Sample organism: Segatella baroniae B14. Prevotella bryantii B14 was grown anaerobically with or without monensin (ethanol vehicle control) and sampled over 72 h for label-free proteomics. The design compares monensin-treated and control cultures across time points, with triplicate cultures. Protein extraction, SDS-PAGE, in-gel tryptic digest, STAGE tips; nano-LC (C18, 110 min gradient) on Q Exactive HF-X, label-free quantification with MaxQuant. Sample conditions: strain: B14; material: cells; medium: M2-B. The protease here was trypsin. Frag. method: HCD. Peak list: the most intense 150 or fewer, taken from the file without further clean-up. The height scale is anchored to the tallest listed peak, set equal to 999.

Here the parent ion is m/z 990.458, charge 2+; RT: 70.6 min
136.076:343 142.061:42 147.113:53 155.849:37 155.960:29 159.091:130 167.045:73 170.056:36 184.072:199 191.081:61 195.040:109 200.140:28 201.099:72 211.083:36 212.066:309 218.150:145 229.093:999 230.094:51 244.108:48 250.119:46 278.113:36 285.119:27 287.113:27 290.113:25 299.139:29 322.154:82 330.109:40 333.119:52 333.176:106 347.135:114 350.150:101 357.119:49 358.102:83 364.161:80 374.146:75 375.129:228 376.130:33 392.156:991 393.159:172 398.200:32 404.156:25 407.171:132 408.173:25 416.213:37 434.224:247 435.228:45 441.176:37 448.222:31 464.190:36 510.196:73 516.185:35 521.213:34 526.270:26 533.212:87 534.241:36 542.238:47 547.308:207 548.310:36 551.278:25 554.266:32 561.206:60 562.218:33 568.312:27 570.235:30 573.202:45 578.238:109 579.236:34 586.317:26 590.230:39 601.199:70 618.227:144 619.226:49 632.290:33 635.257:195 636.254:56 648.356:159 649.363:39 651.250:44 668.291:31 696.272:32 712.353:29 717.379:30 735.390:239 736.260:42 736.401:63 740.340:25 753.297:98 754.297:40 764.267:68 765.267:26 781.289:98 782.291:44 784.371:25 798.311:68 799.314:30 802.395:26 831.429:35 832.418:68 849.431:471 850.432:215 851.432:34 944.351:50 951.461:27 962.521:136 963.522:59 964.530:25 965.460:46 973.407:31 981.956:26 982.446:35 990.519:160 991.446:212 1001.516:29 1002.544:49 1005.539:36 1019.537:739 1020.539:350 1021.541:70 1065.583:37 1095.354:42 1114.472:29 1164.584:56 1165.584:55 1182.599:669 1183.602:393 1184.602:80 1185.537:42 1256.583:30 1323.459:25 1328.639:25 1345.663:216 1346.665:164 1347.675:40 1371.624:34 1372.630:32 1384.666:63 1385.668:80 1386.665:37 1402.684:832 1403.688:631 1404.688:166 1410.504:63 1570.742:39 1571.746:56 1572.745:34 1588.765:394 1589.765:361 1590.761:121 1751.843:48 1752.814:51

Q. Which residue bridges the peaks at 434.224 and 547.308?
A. Gap 113.084: leucine or isoleucine (L/I), residue mass 113.084.

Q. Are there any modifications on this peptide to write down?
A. Negative.

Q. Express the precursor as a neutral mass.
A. (m/z − 1.00728) × 2 = 1978.901 Da.

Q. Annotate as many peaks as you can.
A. y1 = 147.113 | y2 = 218.150 | y3 = 333.176 | y4 = 434.224 | y5 = 547.308 | y6 = 648.356 | y7 = 735.390 | y8 = 849.431 | y9 = 962.521 | y10 = 1019.537 | y11 = 1182.599 | y12 = 1345.663 | y13 = 1402.684 | y14 = 1588.765 | b2 = 229.093 | b3 = 392.156 | b4 = 578.238 | b5 = 635.257 | y2-H2O = 200.140 | y4-H2O = 416.213 | y7-H2O = 717.379 | y8-H2O = 831.429 | y11-H2O = 1164.584 | y12-NH3 = 1328.639 | y13-H2O = 1384.666 | y13-NH3 = 1385.668 | y14-H2O = 1570.742 | y14-NH3 = 1571.746 | b2-H2O = 211.083 | b2-NH3 = 212.066 | b3-H2O = 374.146 | b3-NH3 = 375.129 | b4-NH3 = 561.206 | b5-NH3 = 618.227 | b6-NH3 = 781.289 | b7-NH3 = 944.351 | b9-NH3 = 1114.472 | a2 = 201.099 | a3 = 364.161 | prec-NH3^2 = 981.956 | int(WG) = 244.108 | int(NY-CO) = 250.119 | int(NY) = 278.113 | int(YW-CO) = 322.154 | int(YW) = 350.150 | int(YWG) = 407.171 | int(GYYG) = 441.176 | int(YGIN) = 448.222 | int(NYW) = 464.190 | int(NYWG) = 521.213 | int(YWGY) = 570.235 | immonium Y = 136.076 | immonium W = 159.091 | b2 13C = 230.094 | b3-NH3 13C = 376.130 | b3 13C = 393.159 | int(YWG) 13C = 408.173 | y4 13C = 435.228 | y5 13C = 548.310 | b4 13C = 579.236 | b5-NH3 13C = 619.226 | y6 13C = 649.363 | b6-NH3 13C = 782.291 | y8 13C = 850.432 | y8 13C2 = 851.432 | y9 13C = 963.522 | y9 13C2 = 964.530 | y10 13C = 1020.539 | y10 13C2 = 1021.541 | y11-H2O 13C = 1165.584 | y11 13C = 1183.602 | y11 13C2 = 1184.602 | y12 13C = 1346.665 | y12 13C2 = 1347.675 | y13-NH3 13C = 1386.665 | y13 13C = 1403.688 | y13 13C2 = 1404.688 | y14-NH3 13C = 1572.745 | y14 13C = 1589.765 | y14 13C2 = 1590.761

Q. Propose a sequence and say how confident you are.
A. NNYWGYYGINSTLTDAK
Confidence: 99%

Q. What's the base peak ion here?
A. m/z 229.093 is due to b2, that is, the first 2 residues (NN), charge 1+.

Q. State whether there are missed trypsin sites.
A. No, none.